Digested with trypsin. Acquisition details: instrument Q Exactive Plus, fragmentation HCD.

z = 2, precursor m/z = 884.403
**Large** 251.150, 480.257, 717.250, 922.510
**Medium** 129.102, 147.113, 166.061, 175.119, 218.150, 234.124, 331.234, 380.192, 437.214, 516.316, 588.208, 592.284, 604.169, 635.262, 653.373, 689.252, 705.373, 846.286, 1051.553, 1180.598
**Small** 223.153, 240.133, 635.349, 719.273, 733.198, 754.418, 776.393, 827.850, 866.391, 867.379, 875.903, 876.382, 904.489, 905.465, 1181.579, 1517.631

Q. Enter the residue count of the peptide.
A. Peptide length = 16 residues.

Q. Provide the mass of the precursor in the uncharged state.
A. Mass (neutral) 1766.791 Da, computed as (m/z − 1.00728) × 2.

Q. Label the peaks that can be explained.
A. y1+ +K (147.11), y2+ +A (218.15), y3+ +L (331.23), y5+ +NA (516.32), y6+ +H (653.37), y7+ +T (754.42), y9+ +PA (922.51), y10+ +E (1051.55), y11+ +E (1180.60), b2+ +IH (251.15), b3+ +E (380.19), b4+ +G (437.21), b5+ +C(triox) (588.21), b6+ +E (717.25), b7+ +E (846.29), y1-H2O+ (129.10), a2+ (223.15), a6+ (689.25), internal PATHNA (592.28)

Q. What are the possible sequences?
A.
* IHEGC(triox)EEPATHNALAK - 90%

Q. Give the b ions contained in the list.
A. b2, b3, b4, b5, b6 and b7.

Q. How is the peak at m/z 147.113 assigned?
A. Identity of m/z 147.113: y1+ - the last residue (K), charge 1+.

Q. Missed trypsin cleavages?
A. No.

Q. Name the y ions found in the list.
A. y1, y2, y3, y5, y6, y7, y9, y10 and y11.